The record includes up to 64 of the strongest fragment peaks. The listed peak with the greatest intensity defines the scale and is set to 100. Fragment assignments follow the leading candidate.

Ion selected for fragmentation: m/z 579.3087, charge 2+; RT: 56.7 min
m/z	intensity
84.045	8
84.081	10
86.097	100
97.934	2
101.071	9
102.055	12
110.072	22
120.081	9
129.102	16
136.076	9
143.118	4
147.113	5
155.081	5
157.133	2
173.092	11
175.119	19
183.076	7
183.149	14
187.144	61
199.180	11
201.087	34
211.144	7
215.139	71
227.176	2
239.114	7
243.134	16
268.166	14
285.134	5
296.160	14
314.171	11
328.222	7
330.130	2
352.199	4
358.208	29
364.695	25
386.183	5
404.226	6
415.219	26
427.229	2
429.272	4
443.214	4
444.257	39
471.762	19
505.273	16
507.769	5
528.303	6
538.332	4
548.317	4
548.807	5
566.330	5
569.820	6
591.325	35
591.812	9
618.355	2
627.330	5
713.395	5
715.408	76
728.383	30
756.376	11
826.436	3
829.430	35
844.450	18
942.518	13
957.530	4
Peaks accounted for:
175.119: y1 +R
404.226: y4 +SAA
505.273: y5 +T
618.355: y6 +I
715.408: y7 +P
358.208: y7++
844.450: y8 +E
957.530: y9 +I
201.087: b2 +EA
314.171: b3 +I
443.214: b4 +E
826.436: y8-H2O
183.076: b2-H2O
296.160: b3-H2O
102.055: a1
173.092: a2
415.219: a4
84.045: imm E-H2O
86.097: imm L/I
Match: EAIEPITSAAR (confidence 90%)
PTMs: none; Calculated monoisotopic mass: 1156.6088 Da; Mass error: -5.1 ppm; Matched intensity: 41%; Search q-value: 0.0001; Precursor neutral mass: 1156.603 Da; Order not shown by the fragments: E1-A2, S8-A10

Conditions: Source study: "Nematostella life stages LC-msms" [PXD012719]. This sample is of Nematostella vectensis origin. Eggs dejellied with cysteine; lysis in 8 M urea/ammonium bicarbonate, DTT/iodoacetamide, trypsin digestion, C18 StageTip desalting; nanoUHPLC 180-min gradient on 50 cm PepMap C18, Q Exactive Plus, data-dependent top-15 HCD. The proteins underwent trypsin digestion. How were the ions fragmented? By HCD.